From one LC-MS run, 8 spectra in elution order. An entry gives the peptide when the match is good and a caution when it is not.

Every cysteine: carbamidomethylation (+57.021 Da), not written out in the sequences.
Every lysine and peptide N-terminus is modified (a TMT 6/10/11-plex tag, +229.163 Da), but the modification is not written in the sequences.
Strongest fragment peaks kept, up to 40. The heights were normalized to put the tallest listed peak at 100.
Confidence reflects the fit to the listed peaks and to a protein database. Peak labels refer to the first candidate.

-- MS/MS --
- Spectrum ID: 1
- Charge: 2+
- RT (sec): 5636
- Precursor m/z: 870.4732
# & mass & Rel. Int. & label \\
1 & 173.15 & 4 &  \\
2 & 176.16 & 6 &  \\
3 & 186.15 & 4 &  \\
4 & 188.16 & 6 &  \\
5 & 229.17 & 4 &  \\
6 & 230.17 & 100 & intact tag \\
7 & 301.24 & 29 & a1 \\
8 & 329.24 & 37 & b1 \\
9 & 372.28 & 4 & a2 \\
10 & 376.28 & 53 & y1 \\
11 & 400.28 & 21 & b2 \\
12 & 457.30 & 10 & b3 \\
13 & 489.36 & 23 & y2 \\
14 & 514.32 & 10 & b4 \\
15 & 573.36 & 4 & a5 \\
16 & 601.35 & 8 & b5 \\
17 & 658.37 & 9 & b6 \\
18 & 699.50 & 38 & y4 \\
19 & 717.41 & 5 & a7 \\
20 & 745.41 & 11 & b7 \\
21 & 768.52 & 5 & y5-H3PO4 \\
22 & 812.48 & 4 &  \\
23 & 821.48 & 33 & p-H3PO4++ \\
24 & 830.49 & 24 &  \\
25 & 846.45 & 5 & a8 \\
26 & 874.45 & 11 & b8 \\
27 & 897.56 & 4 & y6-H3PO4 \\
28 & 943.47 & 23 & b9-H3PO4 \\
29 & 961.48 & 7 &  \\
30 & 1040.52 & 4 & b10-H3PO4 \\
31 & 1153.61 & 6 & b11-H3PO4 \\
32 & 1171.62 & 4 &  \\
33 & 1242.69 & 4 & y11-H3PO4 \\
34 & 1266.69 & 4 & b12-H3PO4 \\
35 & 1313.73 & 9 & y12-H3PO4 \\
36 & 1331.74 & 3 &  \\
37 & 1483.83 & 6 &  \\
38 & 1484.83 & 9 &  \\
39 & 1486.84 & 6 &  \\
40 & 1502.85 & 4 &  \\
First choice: VAGGSGSES(+79.97)PLLK - confident, 99%
Modified residues: phosphorylation on S9
Elemental formula: C67[13C]8H129N16[15N]2O26P
Precursor error: +2.7 ppm

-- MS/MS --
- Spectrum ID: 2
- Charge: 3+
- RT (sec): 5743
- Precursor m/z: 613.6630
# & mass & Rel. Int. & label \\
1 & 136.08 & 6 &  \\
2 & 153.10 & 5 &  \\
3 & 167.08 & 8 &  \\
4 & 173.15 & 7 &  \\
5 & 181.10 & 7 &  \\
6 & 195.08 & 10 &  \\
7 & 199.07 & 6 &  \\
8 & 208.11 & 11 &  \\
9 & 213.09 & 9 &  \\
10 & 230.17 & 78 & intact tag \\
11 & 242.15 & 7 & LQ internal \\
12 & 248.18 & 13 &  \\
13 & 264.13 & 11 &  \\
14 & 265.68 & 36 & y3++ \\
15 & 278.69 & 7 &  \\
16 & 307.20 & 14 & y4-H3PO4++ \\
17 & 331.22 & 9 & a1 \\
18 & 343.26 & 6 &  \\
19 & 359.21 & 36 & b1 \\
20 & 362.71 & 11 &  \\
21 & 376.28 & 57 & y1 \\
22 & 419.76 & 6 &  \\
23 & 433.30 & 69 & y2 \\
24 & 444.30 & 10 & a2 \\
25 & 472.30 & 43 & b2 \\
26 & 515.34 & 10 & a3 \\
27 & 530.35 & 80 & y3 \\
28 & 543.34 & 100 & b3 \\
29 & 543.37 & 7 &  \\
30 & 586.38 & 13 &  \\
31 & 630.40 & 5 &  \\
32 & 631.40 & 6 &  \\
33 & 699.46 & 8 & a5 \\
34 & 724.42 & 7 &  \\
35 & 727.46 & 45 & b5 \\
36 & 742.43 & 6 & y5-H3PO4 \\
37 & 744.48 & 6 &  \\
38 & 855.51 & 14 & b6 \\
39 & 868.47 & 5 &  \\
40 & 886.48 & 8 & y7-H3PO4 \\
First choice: ELAALQGSET(+79.97)PGK - leaning, 70%; or ELAALQGS(+79.97)ETPGK - doubtful, 30%
Too few site-determining ions to place the modification firmly.

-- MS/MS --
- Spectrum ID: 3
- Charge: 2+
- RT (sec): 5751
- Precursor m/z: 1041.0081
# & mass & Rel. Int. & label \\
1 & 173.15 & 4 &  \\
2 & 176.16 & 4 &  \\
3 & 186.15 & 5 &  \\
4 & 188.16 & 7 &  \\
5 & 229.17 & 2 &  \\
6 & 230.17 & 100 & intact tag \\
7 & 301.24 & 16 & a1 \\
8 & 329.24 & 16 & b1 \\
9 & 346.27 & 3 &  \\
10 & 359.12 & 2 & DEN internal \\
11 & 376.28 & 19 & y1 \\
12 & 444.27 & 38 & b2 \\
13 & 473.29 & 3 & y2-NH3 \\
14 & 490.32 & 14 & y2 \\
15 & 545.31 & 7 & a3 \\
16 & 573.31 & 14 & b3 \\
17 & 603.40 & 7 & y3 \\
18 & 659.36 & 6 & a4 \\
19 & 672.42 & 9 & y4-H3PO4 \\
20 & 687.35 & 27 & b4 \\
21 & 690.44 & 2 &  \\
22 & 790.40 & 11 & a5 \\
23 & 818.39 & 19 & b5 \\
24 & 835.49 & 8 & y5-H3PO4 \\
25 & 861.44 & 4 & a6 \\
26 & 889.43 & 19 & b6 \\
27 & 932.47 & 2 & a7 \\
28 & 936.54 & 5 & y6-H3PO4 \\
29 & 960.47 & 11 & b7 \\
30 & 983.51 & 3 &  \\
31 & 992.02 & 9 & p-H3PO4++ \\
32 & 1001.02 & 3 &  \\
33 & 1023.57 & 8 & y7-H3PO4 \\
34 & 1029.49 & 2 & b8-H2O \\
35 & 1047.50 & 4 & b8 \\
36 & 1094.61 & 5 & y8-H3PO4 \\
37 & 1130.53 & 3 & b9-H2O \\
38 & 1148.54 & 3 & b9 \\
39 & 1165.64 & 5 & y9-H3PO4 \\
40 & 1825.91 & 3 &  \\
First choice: VDENMAASTYS(+79.97)LNK - fairly confident, 95%
Modified residues: phosphorylation on S11
Elemental formula: C80[13C]8H144N19[15N]2O32PS
Precursor error: +3.0 ppm

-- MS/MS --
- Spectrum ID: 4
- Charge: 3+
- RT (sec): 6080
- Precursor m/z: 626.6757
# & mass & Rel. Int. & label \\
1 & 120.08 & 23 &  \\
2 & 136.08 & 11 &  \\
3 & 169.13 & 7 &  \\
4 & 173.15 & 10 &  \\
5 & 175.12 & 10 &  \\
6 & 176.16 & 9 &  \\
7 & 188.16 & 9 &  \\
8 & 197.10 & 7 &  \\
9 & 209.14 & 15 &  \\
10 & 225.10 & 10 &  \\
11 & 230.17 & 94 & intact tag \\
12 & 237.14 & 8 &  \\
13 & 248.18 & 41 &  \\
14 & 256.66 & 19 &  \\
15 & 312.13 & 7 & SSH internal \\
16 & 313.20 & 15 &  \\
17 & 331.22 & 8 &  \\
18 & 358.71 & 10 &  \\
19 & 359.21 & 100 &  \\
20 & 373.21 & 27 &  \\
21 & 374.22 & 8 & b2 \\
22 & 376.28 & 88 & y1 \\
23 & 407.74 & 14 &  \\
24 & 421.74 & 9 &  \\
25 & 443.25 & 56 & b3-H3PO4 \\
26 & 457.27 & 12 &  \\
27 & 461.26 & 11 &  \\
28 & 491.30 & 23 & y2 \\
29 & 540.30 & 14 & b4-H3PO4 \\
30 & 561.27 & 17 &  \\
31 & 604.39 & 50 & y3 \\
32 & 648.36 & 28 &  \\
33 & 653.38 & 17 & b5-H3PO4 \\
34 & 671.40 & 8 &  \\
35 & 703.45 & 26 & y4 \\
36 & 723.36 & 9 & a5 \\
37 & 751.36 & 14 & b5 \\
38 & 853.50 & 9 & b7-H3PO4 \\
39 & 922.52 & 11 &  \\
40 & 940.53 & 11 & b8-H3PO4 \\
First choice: SGS(+79.97)PLLSSHVLDK - fairly confident, 90%; or SGSPLLS(+79.97)SHVLDK - doubtful, 5%
Too few site-determining ions to place the modification firmly.
Modified residues: phosphorylation on S3
Elemental formula: C74[13C]8H139N18[15N]2O27P
Precursor error: -0.7 ppm

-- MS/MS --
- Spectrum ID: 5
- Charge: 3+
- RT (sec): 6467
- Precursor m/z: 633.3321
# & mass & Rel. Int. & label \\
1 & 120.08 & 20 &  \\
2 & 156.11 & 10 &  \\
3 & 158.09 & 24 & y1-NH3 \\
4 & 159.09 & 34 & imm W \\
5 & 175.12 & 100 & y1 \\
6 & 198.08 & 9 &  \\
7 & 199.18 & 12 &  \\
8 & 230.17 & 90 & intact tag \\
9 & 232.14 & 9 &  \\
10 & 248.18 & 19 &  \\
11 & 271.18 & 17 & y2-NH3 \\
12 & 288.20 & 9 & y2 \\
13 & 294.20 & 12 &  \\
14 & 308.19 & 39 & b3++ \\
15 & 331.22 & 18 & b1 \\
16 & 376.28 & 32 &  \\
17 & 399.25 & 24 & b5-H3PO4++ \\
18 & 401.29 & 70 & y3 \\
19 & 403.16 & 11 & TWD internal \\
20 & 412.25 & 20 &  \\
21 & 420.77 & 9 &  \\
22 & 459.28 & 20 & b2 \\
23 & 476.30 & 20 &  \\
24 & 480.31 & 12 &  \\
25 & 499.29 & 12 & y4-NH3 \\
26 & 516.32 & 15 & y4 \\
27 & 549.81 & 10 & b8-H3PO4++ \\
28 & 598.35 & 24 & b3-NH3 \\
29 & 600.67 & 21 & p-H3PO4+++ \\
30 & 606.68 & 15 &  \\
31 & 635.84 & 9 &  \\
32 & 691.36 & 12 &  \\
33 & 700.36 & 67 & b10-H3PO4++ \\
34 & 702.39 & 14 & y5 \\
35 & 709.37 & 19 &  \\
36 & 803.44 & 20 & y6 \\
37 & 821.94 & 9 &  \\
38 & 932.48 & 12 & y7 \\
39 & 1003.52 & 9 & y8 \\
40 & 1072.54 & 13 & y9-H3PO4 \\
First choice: TQRLS(+79.97)AETWDLLR - confident, 99%
Modified residues: phosphorylation on S5
Elemental formula: C77[13C]4H134N22[15N]O27P
Precursor error: +4.4 ppm

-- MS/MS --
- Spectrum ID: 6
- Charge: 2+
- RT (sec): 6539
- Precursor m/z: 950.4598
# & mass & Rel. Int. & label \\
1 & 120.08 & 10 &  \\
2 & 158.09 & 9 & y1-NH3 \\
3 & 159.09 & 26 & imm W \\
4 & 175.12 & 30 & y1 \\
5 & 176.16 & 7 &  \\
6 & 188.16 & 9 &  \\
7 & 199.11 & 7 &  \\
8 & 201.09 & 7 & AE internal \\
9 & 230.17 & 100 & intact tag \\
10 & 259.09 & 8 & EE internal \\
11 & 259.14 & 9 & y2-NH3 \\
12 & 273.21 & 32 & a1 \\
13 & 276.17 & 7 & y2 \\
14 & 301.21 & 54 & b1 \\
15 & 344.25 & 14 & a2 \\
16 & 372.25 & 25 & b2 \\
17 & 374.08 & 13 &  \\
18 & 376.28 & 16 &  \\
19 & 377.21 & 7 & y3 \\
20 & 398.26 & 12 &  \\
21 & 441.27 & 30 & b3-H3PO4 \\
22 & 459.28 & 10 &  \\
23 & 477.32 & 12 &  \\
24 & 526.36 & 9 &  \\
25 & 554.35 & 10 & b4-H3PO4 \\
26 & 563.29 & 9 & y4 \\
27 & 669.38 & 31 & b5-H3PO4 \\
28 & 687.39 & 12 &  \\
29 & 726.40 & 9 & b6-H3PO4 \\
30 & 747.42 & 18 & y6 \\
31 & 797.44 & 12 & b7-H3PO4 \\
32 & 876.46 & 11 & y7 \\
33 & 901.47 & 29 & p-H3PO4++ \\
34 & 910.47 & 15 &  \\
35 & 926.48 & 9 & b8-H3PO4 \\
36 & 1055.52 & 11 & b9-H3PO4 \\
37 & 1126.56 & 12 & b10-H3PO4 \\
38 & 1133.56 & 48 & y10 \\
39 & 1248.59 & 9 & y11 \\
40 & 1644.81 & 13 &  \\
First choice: AAS(+79.97)LDGAEEALWTTR - confident, 99%
Modified residues: phosphorylation on S3
Elemental formula: C76[13C]4H128N20[15N]O30P
Precursor error: +3.8 ppm

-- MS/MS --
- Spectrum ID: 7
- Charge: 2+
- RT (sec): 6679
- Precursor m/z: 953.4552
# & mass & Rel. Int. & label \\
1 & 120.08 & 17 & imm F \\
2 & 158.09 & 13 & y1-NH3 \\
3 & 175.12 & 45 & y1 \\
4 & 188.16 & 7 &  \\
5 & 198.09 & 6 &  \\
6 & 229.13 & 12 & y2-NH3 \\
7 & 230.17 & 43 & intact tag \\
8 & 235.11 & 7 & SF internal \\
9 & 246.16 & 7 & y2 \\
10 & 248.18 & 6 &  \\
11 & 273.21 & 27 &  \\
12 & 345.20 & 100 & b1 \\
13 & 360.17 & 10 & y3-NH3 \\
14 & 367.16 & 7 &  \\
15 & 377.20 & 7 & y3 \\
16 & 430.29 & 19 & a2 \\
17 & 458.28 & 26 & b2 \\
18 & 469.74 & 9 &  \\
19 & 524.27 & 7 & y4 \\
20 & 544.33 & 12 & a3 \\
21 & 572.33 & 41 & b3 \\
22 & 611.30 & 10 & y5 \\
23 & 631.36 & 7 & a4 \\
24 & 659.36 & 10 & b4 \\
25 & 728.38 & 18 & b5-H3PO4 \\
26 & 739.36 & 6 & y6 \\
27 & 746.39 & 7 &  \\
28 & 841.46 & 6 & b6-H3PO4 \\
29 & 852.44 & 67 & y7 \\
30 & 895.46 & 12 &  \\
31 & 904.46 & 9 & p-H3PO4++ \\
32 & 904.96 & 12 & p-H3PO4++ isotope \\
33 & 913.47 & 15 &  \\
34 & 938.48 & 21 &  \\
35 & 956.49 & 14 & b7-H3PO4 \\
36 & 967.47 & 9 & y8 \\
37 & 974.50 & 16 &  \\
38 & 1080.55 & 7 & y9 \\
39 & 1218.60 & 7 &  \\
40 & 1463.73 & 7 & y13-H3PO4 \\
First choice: DLNSS(+79.97)IDLQSFMAR - confident, 98%
Modified residues: phosphorylation on S5
Elemental formula: C75[13C]4H130N20[15N]O29PS
Precursor error: +2.7 ppm

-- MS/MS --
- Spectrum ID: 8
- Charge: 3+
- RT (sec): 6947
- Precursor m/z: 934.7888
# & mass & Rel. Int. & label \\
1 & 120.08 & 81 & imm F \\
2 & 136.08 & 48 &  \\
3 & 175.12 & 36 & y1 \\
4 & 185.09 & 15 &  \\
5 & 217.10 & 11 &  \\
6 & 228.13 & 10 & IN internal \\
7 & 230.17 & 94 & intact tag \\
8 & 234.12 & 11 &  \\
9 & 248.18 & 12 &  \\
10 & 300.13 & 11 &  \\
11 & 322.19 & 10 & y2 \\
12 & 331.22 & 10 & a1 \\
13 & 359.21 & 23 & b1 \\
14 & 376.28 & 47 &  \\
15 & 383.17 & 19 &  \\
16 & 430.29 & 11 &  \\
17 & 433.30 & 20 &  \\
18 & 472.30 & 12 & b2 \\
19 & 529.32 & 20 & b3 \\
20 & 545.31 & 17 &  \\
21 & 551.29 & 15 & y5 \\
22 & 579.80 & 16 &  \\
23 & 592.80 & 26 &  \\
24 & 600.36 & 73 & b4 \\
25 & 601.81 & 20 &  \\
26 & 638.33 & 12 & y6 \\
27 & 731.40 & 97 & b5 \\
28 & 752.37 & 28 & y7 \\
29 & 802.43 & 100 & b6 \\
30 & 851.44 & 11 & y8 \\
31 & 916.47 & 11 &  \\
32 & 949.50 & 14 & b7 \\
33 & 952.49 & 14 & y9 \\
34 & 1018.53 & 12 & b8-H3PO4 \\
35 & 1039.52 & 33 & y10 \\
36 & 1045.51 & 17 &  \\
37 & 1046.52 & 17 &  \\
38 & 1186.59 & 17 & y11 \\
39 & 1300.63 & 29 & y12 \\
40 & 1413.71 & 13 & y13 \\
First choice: ELGAMAFS(+79.97)TTAINFSTVNSSAAFR - tentative, 50%; or ELGAMAFST(+79.97)TAINFSTVNSSAAFR - doubtful, 25%; or ELGAMAFSTT(+79.97)AINFSTVNSSAAFR - doubtful, 20%
Too few site-determining ions to place the modification firmly.

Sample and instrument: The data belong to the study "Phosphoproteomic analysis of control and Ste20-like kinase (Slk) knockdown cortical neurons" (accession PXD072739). Sample source (organism): Mus musculus. Protease used: trypsin. MS2 spectra: HCD, acquired on Q Exactive.